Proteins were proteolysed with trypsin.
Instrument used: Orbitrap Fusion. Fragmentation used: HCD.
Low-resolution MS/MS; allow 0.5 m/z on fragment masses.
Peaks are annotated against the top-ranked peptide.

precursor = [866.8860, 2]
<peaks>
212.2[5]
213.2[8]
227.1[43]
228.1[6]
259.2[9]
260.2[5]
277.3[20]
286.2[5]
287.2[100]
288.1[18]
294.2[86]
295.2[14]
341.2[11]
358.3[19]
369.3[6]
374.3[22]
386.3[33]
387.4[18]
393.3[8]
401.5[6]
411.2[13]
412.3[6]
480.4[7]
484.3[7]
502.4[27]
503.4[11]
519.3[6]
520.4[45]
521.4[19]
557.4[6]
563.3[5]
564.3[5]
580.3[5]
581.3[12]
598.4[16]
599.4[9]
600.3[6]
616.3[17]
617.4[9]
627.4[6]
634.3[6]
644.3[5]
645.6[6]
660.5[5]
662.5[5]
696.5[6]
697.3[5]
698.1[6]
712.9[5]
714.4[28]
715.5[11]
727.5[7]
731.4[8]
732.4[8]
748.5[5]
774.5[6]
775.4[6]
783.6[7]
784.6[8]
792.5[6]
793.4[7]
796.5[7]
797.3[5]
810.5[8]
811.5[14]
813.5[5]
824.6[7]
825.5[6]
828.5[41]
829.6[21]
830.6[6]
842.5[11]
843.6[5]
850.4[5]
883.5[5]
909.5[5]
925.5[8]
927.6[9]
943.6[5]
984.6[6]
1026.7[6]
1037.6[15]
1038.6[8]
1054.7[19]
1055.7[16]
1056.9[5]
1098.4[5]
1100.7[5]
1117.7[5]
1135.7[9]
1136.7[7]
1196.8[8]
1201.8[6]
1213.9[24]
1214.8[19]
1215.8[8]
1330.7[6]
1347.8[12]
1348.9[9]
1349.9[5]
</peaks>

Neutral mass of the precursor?
The neutral mass is 1731.757 Da, from (m/z − 1.00728) × 2.

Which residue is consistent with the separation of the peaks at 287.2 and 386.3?
Between the peaks lies a gap of 99.1, matching valine (V), for which the residue mass is 99.1.

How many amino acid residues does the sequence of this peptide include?
Number of residues: 16.

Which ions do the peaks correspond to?
294.2 → y2 +FQ
520.4 → y4 +PE
634.3 → y5 +N
850.4 → y7 +TD
1135.7 → y10 +PTS
287.2 → b3 +TGQ
386.3 → b4 +V
598.4 → b6 +PD
796.5 → b8 +PT
883.5 → b9 +S
984.6 → b10 +T
277.3 → y2-17
502.4 → y4-18
616.3 → y5-18
731.4 → y6-18
732.4 → y6-17
1117.7 → y10-18
1330.7 → y12-17
369.3 → b4-17
581.3 → b6-17
259.2 → a3
358.3 → a4
503.4 → y4-18 iso1
521.4 → y4 iso1
617.4 → y5-18 iso1
1136.7 → y10 iso1

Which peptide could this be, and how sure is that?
{"TGQVPDPTSTDNPEFQ": "99%"}

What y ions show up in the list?
y2, y4, y5, y7 and y10.

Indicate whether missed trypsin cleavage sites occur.
Missed cleavages: none.